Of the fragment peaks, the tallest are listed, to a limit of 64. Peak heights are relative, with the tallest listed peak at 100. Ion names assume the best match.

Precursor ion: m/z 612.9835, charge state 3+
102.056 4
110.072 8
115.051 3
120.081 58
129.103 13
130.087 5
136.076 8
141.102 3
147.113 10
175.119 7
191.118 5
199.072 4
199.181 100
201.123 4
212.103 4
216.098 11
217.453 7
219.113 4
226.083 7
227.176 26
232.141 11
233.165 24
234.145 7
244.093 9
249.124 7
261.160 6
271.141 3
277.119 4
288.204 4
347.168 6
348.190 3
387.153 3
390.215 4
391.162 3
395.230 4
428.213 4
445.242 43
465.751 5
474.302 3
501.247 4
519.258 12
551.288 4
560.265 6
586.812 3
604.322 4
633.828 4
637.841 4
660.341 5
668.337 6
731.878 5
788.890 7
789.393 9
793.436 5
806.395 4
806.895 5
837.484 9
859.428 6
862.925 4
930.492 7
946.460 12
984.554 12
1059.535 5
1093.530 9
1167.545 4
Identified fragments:
  175.119 y1
  793.436 y5
  930.492 y6
  465.751 y6++
  1059.535 y7
  586.812 y8++
  788.890 y12++
  261.160 b2
  233.165 a2
  348.190 a3
  102.056 imm. E
  110.072 imm. H
  120.081 imm. F
  789.393 y12++ isotope
Best candidate: LFDSTTLEHQK(gg)TFR, high, 90%
Modifications: a diglycine remnant of ubiquitin on K11
Chemical formula: C81H125N23O26
Precursor mass error: +6.6 ppm
Share of listed intensity explained: 25%
Species: Homo sapiens
Order not shown by the fragments: L1-F2, D3-T6, Q10-F13

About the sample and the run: The sample was sourced from Homo sapiens. Recorded for this sample: strain: U2OS; material: cells; treatment: MG132 (proteasome inhibitor); dose: 10 µM; time: 4 h; medium: DMEM with 10% fetal bovine serum; extract: diGly (K-ε-GG) antibody enrichment; fraction: pool P2. Enzyme used for proteolysis: trypsin. Mass spectrometer Q Exactive, fragmentation HCD.